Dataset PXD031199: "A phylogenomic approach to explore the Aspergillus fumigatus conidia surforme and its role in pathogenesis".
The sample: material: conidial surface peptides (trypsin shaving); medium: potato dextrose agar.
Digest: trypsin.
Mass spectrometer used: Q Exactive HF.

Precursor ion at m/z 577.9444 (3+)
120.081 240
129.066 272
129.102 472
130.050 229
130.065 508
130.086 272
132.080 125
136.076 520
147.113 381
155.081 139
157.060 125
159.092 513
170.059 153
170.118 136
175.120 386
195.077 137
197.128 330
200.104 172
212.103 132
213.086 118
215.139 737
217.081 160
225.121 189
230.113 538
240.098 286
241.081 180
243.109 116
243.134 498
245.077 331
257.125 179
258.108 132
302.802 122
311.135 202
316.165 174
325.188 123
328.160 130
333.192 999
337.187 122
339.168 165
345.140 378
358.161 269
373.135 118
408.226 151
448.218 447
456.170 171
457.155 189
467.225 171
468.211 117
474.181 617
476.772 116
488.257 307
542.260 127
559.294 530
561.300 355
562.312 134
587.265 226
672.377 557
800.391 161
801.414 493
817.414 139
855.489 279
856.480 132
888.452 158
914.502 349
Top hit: TQDEIQEAQQIDWK - very strong
PTMs: none; Elemental formula: C74H114N20O28; Mass error: +0.1 ppm; Bonds covered: 10 of 13; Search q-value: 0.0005; Protein match: Cytochrome b-c1 complex subunit Rieske, mitochondrial (AFUA_5G10610, Q4WV31); Measured neutral mass: 1730.811 Da; Order not shown by the fragments: T1-Q2, Q6-E7
Annotated peaks:
mz,ion
129.102,y1-H2O
130.086,y1-NH3
147.113,y1
159.092,immonium W
212.103,b2-H2O
213.086,b2-NH3
230.113,b2
316.165,y2-NH3
328.160,int(AQQ)
333.192,y2
345.140,b3
358.161,int(DEI)
373.135,int(QDE)
448.218,y3
456.170,b4-H2O
457.155,b4-NH3
474.181,b4
561.300,y4
587.265,b5
800.391,y6-NH3
817.414,y6
888.452,y7